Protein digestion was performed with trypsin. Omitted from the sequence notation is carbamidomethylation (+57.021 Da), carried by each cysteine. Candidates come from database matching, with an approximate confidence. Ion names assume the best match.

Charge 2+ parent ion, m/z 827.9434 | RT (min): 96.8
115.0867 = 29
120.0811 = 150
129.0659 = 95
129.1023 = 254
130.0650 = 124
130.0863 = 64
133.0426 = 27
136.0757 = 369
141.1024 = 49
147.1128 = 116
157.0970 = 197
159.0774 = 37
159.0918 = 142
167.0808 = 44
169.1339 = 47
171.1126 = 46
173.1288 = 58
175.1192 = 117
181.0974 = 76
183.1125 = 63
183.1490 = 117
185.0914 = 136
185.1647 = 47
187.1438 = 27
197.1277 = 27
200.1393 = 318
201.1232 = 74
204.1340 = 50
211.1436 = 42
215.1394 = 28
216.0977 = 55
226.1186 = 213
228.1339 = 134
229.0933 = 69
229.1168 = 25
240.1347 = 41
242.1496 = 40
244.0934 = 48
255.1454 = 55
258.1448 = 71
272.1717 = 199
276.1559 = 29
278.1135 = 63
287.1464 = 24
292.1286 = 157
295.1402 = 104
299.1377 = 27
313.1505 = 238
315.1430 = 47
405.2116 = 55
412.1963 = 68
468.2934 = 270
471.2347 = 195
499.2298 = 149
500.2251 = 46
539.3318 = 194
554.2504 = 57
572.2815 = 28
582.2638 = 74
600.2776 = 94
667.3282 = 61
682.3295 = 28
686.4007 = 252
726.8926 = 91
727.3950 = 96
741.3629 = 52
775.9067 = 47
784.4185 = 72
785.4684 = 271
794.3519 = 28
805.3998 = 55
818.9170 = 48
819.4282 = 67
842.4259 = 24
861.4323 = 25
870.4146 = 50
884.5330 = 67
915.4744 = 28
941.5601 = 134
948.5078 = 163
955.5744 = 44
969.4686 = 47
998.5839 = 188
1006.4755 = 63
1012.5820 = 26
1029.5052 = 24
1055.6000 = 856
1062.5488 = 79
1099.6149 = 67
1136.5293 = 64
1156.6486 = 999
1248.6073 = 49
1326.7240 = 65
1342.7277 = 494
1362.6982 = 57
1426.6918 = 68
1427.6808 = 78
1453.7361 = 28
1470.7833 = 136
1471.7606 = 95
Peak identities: 175.1192 = y1 +R, 272.1717 = y2 +P, 468.2934 = y4 +PV, 539.3318 = y5 +A, 686.4007 = y6 +F, 785.4684 = y7 +V, 884.5330 = y8 +V, 941.5601 = y9 +G, 998.5839 = y10 +G, 1055.6000 = y11 +G, 1156.6486 = y12 +T, 1342.7277 = y13 +W, 1470.7833 = y14 +Q, 185.0914 = b2 +AP[Oxidation], 313.1505 = b3 +Q, 499.2298 = b4 +W, 600.2776 = b5 +T, 870.4146 = b9, 255.1454 = y2-NH3, 726.8926 = y14-H2O++, 167.0808 = b2-H2O, 295.1402 = b3-H2O, 582.2638 = b5-H2O, 157.0970 = a2, 471.2347 = a4, 572.2815 = a5, 819.4282 = precursor-NH3++, 159.0774 = int TG, 169.1339 = int PV-CO, 197.1277 = int PV, 216.0977 = int TGG, 315.1430 = int QW, 120.0811 = imm. F, 159.0918 = imm. W, 727.3950 = y14-H2O++ iso1
Hits:
1) AP[Oxidation]QWTGGGVVFAPVPR, likely
Observed mass: 1653.872 Da